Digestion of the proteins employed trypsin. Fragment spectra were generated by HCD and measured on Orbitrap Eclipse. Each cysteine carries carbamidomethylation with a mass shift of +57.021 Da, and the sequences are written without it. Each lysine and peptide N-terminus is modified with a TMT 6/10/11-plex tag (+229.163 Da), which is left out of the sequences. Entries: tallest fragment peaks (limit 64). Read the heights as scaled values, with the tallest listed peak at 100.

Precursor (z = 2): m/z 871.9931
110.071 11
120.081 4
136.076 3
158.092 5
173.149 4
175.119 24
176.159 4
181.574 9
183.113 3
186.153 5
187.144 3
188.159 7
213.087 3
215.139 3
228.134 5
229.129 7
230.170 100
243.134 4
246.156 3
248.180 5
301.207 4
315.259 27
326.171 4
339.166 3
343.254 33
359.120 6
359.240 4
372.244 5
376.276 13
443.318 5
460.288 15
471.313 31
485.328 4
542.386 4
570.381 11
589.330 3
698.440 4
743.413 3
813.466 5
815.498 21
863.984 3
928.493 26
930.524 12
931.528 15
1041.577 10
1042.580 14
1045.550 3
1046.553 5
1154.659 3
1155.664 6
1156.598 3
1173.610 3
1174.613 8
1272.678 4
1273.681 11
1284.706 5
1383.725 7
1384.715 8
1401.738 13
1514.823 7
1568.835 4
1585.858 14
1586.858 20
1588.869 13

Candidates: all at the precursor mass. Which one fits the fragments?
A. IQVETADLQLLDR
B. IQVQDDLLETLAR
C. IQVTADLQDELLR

Select B (IQVQDDLLETLAR).

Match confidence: confident, 99%
Assignments: 158.092 y1-17, 175.119 y1, 187.144 TL-28 internal, 215.139 TL internal, 228.134 QV internal, 229.129 y2-17, 230.170 tag ion, 243.134 LE internal, 246.156 y2, 315.259 a1, 343.254 b1, 359.120 QDD internal, 359.240 y3, 443.318 a2, 460.288 y4, 471.313 b2, 542.386 a3, 570.381 b3, 589.330 y5, 698.440 b4, 813.466 b5, 815.498 y7, 928.493 b6, 930.524 y8, 1041.577 b7, 1045.550 y9, 1154.659 b8, 1173.610 y10, 1272.678 y11